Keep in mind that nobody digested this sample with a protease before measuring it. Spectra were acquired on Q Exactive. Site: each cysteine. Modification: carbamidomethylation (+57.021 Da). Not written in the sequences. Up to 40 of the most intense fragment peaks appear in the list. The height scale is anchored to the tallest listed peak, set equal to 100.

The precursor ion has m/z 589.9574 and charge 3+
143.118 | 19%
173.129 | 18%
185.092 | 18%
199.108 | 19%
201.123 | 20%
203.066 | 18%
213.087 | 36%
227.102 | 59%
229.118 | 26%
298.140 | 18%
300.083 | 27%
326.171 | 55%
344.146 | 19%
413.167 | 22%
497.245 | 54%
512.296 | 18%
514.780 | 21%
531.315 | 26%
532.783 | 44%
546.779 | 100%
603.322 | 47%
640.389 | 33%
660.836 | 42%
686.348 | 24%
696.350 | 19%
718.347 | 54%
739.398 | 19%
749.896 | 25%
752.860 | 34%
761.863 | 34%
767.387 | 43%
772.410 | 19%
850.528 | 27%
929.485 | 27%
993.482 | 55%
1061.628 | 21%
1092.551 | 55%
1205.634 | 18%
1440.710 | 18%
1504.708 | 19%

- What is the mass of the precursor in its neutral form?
  The neutral mass is 1766.850 Da, from (m/z − 1.00728) × 3.

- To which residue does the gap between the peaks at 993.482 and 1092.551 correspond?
  The residue matching the gap of 99.069 is valine (V), residue mass 99.068.

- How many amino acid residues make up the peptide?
  It has 15 residues.

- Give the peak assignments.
  173.129 int(SI-CO); 199.108 int(PE-CO); 201.123 int(SI); 203.066 int(DS); 227.102 int(PE); 229.118 y2-NH3; 298.140 int(APE); 326.171 int(PEV); 344.146 int(LDD); 497.245 b8^2; 546.779 b9^2; 603.322 b10^2; 660.836 b11^2; 696.350 b5; 718.347 b12^2; 752.860 b13-H2O^2; 761.863 b13^2; 767.387 b6; 929.485 b8-CH4SO; 993.482 b8; 1092.551 b9; 1205.634 b10; 1504.708 b13-H2O

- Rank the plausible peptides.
    TKRYM(+15.99)APEVLDDSIN - very strong

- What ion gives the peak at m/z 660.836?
  The annotation at m/z 660.836 is b11^2, which stands for the first 11 residues (TKRYMAPEVLD), charge 2+.

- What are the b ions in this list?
  b5, b6, b8, b9, b10, b11, b12 and b13.

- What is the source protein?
  TGF-beta receptor type-1 (Tgfbr1, Q64729, Mus musculus), residues 375 to 389.